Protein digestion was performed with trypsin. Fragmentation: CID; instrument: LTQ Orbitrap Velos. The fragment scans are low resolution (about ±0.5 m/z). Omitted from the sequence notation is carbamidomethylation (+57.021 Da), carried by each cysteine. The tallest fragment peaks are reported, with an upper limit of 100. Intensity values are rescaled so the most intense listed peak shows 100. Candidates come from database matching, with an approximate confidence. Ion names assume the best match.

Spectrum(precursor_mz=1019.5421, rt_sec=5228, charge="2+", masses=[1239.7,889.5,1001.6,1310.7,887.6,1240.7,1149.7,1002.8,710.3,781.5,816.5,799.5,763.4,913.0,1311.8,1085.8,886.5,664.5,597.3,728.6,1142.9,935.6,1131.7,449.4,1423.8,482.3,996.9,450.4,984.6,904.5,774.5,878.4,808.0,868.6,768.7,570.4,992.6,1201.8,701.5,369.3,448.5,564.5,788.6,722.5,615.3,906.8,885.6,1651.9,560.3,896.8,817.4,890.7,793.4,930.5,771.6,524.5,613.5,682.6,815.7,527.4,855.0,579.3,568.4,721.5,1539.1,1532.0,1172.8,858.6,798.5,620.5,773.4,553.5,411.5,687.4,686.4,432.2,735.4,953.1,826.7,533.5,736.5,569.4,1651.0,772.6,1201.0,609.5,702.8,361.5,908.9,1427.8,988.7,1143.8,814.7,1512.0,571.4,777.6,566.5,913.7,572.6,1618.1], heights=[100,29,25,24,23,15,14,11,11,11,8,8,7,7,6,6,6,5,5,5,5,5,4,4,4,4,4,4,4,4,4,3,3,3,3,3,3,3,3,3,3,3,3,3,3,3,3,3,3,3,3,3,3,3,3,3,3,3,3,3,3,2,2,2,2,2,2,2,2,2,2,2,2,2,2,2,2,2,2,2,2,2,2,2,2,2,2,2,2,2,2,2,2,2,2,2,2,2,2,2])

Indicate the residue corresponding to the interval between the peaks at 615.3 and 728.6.
Peak-to-peak difference 113.3; matches leucine or isoleucine (L/I), residue mass 113.1.

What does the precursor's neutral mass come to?
Result 2037.070 Da; calc: (m/z − 1.00728) × 2.

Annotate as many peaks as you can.
735.4 is y7, 889.5 is y9 +PG, 1239.7 is y13, 1310.7 is y14 +A, 1423.8 is y15 +I, 1651.9 is y17 +LD, 615.3 is b6, 728.6 is b7 +I, 799.5 is b8 +A, 1149.7 is b12, 1532.0 is b16, 774.5 is y8-H2O, 369.3 is b4-H2O, 482.3 is b5-H2O, 597.3 is b6-H2O, 710.3 is b7-H2O, 781.5 is b8-H2O, 935.6 is b10-H2O, 1131.7 is b12-H2O, 771.6 is a8, 868.6 is a9, 890.7 is y9 isotope, 1240.7 is y13 isotope, 1311.8 is y14 isotope

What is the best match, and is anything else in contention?
1) SVSLLDIAPGPVPGDLSESGK: 0.99

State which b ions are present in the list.
b6, b7, b8, b12 and b16.